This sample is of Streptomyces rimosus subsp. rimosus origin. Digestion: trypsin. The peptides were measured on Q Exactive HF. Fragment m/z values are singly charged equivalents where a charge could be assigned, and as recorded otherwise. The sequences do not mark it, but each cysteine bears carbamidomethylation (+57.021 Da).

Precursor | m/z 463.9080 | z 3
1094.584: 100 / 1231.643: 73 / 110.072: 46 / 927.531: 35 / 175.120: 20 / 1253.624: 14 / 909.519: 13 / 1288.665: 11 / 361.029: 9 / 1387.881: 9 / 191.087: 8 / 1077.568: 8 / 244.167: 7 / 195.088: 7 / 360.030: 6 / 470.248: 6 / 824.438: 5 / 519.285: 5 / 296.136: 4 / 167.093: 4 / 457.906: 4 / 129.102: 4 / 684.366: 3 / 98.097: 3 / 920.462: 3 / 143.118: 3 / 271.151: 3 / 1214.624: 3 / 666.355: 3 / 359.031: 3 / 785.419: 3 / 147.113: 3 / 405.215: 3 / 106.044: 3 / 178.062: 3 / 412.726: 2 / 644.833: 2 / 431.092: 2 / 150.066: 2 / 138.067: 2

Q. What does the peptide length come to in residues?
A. A total of 14 residues.

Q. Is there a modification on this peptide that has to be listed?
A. No, none.

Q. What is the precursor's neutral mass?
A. Taking the proton mass 1.00728 off the m/z and then multiplying by 3 gives 1388.702 Da.

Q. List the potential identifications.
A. TGHGGRPGTVTGHR 99%

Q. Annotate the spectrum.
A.
- 175.120: y1
- 470.248: y4
- 824.438: y8
- 412.726: y8^2+
- 519.285: y10^2+
- 1094.584: y11
- 1231.643: y12
- 1288.665: y13
- 644.833: y13^2+
- 296.136: b3
- 1214.624: y12-NH3
- 457.906: precursor-H2O^3+
- 167.093: internal GH-CO
- 195.088: internal GH
- 271.151: internal GGR
- 110.072: immonium H

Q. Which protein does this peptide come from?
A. Hemoglobin and hemoglobin-haptoglobin-binding protein A (hgpA, A0ABY3Z092), residues 690 to 703.

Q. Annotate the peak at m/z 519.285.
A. The signal at m/z 519.285 corresponds to y10^2+, namely the last 10 residues (GRPGTVTGHR), charge 2+.

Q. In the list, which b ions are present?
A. b3.